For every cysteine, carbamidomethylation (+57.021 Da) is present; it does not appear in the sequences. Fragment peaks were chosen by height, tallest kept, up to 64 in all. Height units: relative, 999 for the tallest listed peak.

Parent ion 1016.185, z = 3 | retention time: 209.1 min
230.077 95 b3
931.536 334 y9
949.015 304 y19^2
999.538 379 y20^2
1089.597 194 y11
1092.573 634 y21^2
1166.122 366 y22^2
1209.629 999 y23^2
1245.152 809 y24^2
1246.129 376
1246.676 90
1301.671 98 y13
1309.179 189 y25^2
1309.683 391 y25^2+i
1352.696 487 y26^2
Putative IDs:
* GGDLSQASFWTGLRPATPDGTPIVGATAFR [fairly confident]
Modifications: none
Theoretical neutral mass: 3045.5308 Da
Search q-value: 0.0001
Taxon: Pseudomonas putida

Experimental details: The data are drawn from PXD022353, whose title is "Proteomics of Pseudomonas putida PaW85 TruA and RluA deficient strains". The sample originates from Pseudomonas putida KT2440. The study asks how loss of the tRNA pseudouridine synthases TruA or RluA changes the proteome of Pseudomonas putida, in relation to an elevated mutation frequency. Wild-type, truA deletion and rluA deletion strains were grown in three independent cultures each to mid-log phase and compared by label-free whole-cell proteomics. Sample details: strain: PaW85 (KT2440 isogenic); material: whole cells; genotype: rluA deletion; medium: M9 glucose + casamino acids; time: mid-log phase. Protein cleavage by trypsin. Acquired on LTQ Orbitrap XL.